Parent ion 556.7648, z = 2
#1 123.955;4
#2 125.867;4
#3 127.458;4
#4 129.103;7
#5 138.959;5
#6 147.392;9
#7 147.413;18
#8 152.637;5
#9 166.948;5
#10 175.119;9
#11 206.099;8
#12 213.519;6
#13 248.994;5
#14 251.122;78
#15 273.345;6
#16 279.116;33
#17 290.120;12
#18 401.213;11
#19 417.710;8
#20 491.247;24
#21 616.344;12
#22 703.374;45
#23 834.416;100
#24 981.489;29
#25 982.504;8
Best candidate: MFMSSKPER
ID confidence: 0.99
Could also be: none
Protein: Bystin (LOC113492674, A0A7E5VCQ9)
Neutral mass: 1111.515 Da
Peak identities:
ion	m/z
y1	175.119
a2	251.122
b2	279.116
y3	401.213
y7++	417.710
y8++	491.247
y5	616.344
y6	703.374
y7	834.416
y8	981.489

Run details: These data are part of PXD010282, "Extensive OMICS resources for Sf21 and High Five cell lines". Species in the dataset: Spodoptera frugiperda and Trichoplusia ni. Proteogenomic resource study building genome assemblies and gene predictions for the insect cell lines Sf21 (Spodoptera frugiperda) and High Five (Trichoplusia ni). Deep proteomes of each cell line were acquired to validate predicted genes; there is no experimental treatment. Conditions of this sample: strain: High Five; material: cells; extract: tryptic peptides, high pH reversed-phase prefractionated; method: MaxQuant Andromeda peak list, HCD FTMS. Proteins were subjected to digestion with trypsin. Where isotope peaks gave a fragment's charge, it was converted to its singly charged m/z.